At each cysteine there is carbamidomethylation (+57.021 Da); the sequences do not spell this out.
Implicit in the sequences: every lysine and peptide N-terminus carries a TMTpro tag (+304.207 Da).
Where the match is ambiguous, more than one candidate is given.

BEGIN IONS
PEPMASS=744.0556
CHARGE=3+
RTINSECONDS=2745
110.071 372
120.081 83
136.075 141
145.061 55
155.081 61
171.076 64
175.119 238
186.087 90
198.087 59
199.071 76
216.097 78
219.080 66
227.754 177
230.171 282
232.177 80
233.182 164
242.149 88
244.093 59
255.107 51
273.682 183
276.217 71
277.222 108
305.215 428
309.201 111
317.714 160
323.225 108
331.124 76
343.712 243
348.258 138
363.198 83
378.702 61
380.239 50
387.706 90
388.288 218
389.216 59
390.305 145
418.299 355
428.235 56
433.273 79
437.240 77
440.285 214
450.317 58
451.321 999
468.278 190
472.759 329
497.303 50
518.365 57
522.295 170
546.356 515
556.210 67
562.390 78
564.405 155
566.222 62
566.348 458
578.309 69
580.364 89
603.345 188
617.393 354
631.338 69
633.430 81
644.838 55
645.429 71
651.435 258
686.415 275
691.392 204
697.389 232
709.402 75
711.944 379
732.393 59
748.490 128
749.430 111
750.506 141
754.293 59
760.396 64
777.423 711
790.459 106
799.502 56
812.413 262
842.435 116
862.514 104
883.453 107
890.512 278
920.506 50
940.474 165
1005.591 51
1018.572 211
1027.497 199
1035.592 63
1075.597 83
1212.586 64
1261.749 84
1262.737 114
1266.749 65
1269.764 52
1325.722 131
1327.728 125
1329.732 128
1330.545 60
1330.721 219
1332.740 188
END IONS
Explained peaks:
198.087: internal SGA-H2O
216.097: internal SGA
244.093: internal GAD
305.215: whole tag
331.124: internal SGAD
390.305: a1
418.299: b1
451.321: y1
518.365: a2
546.356: b2
566.348: y2
617.393: b3
697.389: y3
749.430: a4
760.396: b4-NH3
777.423: b4
812.413: y4
862.514: a5
883.453: y5
890.512: b5
940.474: y6
1018.572: b6
1027.497: y7
1075.597: b7
1212.586: y9
Interpretation: LQACLQGQSGADMDK
ID confidence: near certain, 99%
Other contenders: none
Molecular formula: C80[13C]14H158N22[15N]4O31S2
Monoisotopic mass: 2229.1379 Da
Error: +3.2 ppm
Backbone bonds with an ion: 14 of 14
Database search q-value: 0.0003
Precursor neutral mass: 2229.145 Da
Residues the ladder does not order: none

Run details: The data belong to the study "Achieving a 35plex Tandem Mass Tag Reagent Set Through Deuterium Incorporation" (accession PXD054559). organism=Homo sapiens. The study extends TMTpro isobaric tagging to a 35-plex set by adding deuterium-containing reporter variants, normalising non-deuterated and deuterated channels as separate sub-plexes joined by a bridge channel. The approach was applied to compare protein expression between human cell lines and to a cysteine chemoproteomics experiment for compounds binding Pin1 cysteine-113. Protein digestion was performed with trypsin. The technique used to fragment the peptides was HCD.